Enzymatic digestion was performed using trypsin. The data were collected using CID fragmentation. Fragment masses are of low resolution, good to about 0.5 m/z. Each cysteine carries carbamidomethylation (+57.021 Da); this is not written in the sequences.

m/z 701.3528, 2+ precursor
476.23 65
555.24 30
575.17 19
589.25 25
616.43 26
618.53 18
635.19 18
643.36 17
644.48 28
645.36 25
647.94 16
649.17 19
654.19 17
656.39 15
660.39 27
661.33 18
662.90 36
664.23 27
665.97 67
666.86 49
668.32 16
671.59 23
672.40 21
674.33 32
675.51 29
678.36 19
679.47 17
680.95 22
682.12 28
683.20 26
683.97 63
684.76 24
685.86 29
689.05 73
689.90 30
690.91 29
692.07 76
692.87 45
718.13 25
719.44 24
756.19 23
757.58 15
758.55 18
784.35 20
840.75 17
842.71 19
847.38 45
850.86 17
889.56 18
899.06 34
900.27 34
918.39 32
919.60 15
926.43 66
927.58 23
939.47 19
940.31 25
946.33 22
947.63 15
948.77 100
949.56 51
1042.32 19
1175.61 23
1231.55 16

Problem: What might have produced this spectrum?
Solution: AVAELAEELWDR
Posterior probability: 0.99

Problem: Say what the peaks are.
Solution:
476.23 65 y3
555.24 30 b6
575.17 19 ?
589.25 25 y4
616.43 26 y10++
618.53 18 ?
635.19 18 ?
643.36 17 ?
644.48 28 ?
645.36 25 ?
647.94 16 ?
649.17 19 ?
654.19 17 ?
656.39 15 ?
660.39 27 ?
661.33 18 ?
662.90 36 ?
664.23 27 ?
665.97 67 y11++
666.86 49 ?
668.32 16 ?
671.59 23 ?
672.40 21 ?
674.33 32 ?
675.51 29 ?
678.36 19 ?
679.47 17 ?
680.95 22 ?
682.12 28 ?
683.20 26 ?
683.97 63 ?
684.76 24 ?
685.86 29 ?
689.05 73 ?
689.90 30 ?
690.91 29 ?
692.07 76 precursor-H2O++
692.87 45 ?
718.13 25 ?
719.44 24 ?
756.19 23 ?
757.58 15 ?
758.55 18 ?
784.35 20 ?
840.75 17 ?
842.71 19 ?
847.38 45 y6
850.86 17 ?
889.56 18 ?
899.06 34 ?
900.27 34 ?
918.39 32 y7
919.60 15 ?
926.43 66 b9
927.58 23 b9 isotope
939.47 19 ?
940.31 25 ?
946.33 22 ?
947.63 15 ?
948.77 100 ?
949.56 51 ?
1042.32 19 ?
1175.61 23 ?
1231.55 16 y10

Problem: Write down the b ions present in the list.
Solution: b6 and b9.

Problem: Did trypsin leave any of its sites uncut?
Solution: None present.

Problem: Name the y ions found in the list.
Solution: y3, y4, y6, y7, y10 and y11.

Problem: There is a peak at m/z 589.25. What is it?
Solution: The m/z 589.25 peak is y4, meaning the last 4 residues (LWDR), charge 1+.